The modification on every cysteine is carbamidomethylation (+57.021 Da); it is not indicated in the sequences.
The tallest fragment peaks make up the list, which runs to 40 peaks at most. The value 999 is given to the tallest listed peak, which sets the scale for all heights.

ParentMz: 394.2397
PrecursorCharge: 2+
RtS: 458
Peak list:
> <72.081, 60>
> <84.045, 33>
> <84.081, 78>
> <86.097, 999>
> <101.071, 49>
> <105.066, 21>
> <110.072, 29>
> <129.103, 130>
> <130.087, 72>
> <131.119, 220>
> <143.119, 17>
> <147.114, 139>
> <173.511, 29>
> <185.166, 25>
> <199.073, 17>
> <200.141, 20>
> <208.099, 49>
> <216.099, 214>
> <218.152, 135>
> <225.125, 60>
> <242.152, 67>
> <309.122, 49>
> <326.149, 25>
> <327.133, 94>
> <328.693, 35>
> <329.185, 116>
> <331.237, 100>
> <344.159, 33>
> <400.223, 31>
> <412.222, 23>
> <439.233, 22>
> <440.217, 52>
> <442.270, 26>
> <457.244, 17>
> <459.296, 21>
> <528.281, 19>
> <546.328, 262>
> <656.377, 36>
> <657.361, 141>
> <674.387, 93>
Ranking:
1. LQSQLAK: confident
Chemical formula: C34H62N10O11
Share of listed intensity explained: 82%
Bond coverage: 6 of 6
Neutral mass: 786.465 Da
Order not fixed by the main ion series: none
Fragment assignments:
84.045 imm(Q-17)
84.081 imm(K-17)
86.097 imm(L/I)
101.071 imm(Q)
129.103 y1-18
130.087 y1-17
147.114 y1
200.141 y2-18
216.099 int. QS
218.152 y2
225.125 b2-17
242.152 b2
326.149 int. QSQ-18
328.693 y6-18(2+)
329.185 b3
331.237 y3
344.159 int. QSQ
400.223 int. SQLA
439.233 b4-18
440.217 b4-17
442.270 y4-17
457.244 b4
459.296 y4
546.328 y5
656.377 y6-18
657.361 y6-17
674.387 y6

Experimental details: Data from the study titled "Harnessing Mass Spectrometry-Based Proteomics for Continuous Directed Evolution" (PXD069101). Sample source (organism): Saccharomyces cerevisiae. Experimental condition: method: nano C18 LC, Orbitrap Fusion DDA, label-free. Peptides were produced with trypsin as the protease. Spectra were acquired by HCD fragmentation.